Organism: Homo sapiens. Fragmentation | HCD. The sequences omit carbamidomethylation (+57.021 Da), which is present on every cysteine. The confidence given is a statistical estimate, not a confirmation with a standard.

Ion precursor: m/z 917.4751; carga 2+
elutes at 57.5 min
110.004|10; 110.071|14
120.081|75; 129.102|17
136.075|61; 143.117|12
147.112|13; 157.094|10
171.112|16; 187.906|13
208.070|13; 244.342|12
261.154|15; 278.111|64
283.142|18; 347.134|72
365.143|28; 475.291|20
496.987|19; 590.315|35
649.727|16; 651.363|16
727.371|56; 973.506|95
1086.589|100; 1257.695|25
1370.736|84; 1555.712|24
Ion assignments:
- y1 +K, 147.11
- y2 +N, 261.15
- y5 +DLT, 590.32
- y6 +H, 727.37
- y8 +FV, 973.51
- y9 +I, 1086.59
- y12 +NGI, 1370.74
- b2 +YN, 278.11
- b3 +S, 365.14
- y1-H2O, 129.10
- b3-H2O, 347.13
- int(GI-CO), 143.12
- int(GI), 171.11
- imm. H, 110.07
- imm. F, 120.08
- imm. Y, 136.08
Peptide: YNSVNGIIFVHDLTNK
Assignment confidence: 99%
PTMs: none; Elemental formula: C83H128N22O25; Calculated monoisotopic mass: 1832.9421 Da; Bonds covered: 9 of 15; Protein match: Rab-like protein 3 (RABL3, Q5HYI8); Location: 85-100; Taxon: Homo sapiens; Neutral mass: 1832.936 Da; Order not shown by the fragments: Y1-N2, N5-I7, F9-V10, D12-T14